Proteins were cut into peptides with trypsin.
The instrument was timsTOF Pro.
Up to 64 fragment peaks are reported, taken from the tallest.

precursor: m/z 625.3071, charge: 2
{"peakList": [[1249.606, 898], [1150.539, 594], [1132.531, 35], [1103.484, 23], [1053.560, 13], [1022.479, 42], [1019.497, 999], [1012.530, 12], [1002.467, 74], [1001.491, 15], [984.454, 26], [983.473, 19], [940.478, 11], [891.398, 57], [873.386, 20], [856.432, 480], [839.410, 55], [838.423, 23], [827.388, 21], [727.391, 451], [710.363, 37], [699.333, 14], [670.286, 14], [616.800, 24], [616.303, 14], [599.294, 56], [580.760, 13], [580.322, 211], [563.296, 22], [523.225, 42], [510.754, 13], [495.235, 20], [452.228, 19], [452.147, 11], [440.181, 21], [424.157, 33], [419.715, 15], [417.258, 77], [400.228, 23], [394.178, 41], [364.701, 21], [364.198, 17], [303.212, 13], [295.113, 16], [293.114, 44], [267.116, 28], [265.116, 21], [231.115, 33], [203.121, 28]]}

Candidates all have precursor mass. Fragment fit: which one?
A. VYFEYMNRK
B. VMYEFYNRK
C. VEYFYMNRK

Choice B (VMYEFYNRK). Matched b and y fragment ions: 4 for A, 13 for B and 4 for C.

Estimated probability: 99%
Identified fragments:
203.121	a2
231.115	b2
265.116	internal-YE-CO
267.116	internal-MY-CO
293.114	internal-YE
295.113	internal-MY
303.212	y2
364.198	y5++
394.178	b3
400.228	y3-NH3
417.258	y3
419.715	y6-H2O++
424.157	internal-MYE
440.181	internal-YEF
523.225	b4
563.296	y4-NH3
580.322	y4
616.303	parent-H2O++
616.800	parent-NH3++
670.286	b5
710.363	y5-NH3
727.391	y5
838.423	y6-H2O
839.410	y6-NH3
856.432	y6
1001.491	y7-H2O
1002.467	y7-NH3
1019.497	y7
1103.484	b8
1132.531	y8-H2O
1150.539	y8
1249.606	parent